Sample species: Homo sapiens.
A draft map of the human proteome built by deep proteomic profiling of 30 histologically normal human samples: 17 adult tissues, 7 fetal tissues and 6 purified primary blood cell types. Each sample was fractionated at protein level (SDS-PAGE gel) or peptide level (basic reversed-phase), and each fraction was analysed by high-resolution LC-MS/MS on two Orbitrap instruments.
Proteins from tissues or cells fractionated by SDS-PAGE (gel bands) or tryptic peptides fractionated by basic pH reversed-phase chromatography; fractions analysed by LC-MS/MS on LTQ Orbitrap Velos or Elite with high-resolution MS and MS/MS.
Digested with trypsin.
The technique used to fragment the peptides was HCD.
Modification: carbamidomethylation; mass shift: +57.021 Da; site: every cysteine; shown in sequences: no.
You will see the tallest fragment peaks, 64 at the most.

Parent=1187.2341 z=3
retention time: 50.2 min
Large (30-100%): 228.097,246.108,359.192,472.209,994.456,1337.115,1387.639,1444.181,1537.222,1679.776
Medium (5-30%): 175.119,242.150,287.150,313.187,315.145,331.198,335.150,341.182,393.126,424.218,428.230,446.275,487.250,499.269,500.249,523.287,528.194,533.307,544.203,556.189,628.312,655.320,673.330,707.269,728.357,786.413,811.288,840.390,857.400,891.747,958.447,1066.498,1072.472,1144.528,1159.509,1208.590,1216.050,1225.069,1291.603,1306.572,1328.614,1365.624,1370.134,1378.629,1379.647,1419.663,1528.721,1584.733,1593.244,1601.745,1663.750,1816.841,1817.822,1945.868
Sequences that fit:
#1 SSALQWLTPEQTSGKEHPYLFSQCQAIHCR - 99%
Modifications: only the fixed ones
Molecular formula: C155H235N45O48S2
Theoretical neutral mass: 3558.6773 Da
Matched intensity: 69%
Stretches of unproven order: S1-A3, P9-K15, P18-Y19, Q23-I27
Explained peaks: y1 (175.119), y2 (335.150), y3 (472.209), y8 (1072.472), y9 (1159.509), y10 (1306.572), y11 (1419.663), y13 (1679.776), y13^2 (840.390), y14 (1816.841), y15 (1945.868), y22^2 (1337.115), y23^2 (1387.639), y24^2 (1444.181), y25^2 (1537.222), b3 (246.108), b4 (359.192), b5 (487.250), b6 (673.330), b7 (786.413), y22-NH3^2 (1328.614), y23-H2O^2 (1378.629), y25-NH3^2 (1528.721), b3-H2O (228.097), b4-H2O (341.182), b6-H2O (655.320), b24-H2O^2 (1379.647), a4 (331.198), int(LQ) (242.150), int(QW-CO) (287.150), int(ALQ) (313.187), int(QW) (315.145), int(LQW) (428.230), int(ALQW) (499.269)